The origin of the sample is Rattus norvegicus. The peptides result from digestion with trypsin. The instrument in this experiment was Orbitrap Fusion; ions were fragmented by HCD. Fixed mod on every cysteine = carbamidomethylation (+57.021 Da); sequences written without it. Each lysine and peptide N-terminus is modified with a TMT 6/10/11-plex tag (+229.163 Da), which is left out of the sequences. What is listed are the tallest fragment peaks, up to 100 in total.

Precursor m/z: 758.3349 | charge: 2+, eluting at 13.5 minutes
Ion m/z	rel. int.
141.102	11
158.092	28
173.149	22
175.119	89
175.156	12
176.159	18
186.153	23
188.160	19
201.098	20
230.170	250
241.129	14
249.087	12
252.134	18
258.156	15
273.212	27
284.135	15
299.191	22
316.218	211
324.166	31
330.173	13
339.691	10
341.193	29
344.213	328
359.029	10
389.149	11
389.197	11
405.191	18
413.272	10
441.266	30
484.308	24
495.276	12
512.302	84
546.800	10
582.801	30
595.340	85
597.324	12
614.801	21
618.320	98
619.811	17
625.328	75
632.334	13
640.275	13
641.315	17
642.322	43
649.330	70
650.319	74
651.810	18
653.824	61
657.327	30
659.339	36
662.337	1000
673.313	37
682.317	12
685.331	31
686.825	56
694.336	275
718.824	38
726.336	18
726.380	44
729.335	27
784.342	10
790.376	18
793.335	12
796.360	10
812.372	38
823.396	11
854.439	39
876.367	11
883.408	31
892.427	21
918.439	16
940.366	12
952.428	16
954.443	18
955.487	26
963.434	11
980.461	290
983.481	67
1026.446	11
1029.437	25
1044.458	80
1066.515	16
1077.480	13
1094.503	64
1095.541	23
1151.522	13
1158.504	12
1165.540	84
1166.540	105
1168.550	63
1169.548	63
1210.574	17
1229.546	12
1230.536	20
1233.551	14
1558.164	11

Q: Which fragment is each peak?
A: 175.119 y1; 344.213 b1; 441.266 b2; 659.339 b4; 790.376 b5; 918.439 b6; 158.092 y1-NH3; 258.156 y2-CH4SO; 405.191 y3-CH4SO; 793.335 y6-CH4SO; 316.218 a1; 413.272 a2; 726.336 parent-CH4SO^2+; 230.170 intact tag

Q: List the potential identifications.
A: NPSMMQEM[Oxidation]M[Oxidation]R
Reliability: 95%

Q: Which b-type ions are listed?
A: b1, b2, b4, b5 and b6.

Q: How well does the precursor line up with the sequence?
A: The calculated value is m/z 758.3349, and the resulting error is 0.0 ppm.

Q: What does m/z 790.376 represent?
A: The annotation at m/z 790.376 is b5, which stands for the first 5 residues (NPSMM), charge 1+.

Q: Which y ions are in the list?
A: y1.